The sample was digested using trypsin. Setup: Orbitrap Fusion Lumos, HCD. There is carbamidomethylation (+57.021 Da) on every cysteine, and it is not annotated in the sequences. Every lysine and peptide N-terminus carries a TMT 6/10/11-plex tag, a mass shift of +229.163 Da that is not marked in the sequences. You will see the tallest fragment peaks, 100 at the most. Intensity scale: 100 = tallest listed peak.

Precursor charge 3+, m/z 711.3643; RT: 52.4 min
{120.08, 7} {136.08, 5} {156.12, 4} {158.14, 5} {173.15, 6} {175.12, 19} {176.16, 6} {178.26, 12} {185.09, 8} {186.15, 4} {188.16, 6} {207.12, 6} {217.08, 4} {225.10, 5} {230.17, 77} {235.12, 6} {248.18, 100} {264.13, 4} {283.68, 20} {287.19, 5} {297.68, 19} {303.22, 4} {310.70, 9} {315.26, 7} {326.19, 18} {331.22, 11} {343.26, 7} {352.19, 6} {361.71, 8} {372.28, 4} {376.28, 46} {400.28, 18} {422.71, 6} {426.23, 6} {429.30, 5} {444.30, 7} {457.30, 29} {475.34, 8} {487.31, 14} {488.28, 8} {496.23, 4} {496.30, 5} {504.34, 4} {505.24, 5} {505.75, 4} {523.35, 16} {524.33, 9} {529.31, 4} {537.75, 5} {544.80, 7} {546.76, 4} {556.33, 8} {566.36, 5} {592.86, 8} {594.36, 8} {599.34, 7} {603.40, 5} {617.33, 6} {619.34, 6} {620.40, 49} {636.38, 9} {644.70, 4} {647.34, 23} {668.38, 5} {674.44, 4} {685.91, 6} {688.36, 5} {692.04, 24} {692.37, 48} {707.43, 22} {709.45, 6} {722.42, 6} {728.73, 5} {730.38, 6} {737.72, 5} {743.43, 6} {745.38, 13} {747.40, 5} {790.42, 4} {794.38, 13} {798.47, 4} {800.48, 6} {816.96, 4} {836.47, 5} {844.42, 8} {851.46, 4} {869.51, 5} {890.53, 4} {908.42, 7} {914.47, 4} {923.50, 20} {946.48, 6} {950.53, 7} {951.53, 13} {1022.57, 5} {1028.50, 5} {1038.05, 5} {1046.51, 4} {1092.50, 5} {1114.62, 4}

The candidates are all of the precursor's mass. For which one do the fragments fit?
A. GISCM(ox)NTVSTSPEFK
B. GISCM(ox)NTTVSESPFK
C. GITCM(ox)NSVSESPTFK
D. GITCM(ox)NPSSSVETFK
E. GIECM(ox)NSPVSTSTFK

Best fit: B

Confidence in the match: near certain
Ion assignments:
y1 376.28
y2 523.35
y3 620.40
y3^2 310.70
y4 707.43
y5 836.47
y6 923.50
y7 1022.57
b1 287.19
b2 400.28
b3 487.31
b4 647.34
b5 794.38
b6 908.42
b5-64 730.38
b6-64 844.42
b8-64 1046.51
b8-18 1092.50
a2 372.28
a4 619.34
immonium F 120.08
cleaved tag 230.17